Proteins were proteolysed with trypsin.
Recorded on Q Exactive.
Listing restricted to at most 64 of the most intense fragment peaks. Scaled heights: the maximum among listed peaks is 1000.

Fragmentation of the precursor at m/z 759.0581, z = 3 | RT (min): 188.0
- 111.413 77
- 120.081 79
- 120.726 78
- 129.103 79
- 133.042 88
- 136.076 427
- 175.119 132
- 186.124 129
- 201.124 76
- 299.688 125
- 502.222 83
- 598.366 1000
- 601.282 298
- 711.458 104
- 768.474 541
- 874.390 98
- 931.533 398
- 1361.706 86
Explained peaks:
mz,ion
598.366,y5
768.474,y7
136.076,imm. Y
931.533,y8
601.282,b5
175.119,y1
186.124,a2
299.688,y5^2
711.458,y6
874.390,b7
133.042,imm. C(cam)
Possible peptides:
1. NVC[Carbamidomethyl]QVC[Carbamidomethyl]LLDLEYGLPVQVR	0.90
Mods: carbamidomethylation on C3 and carbamidomethylation on C6
Chemical formula: C99H163N27O30S2
Calculated monoisotopic mass: 2274.1501 Da
Precursor mass error: +1.1 ppm
Intensity explained: 86%
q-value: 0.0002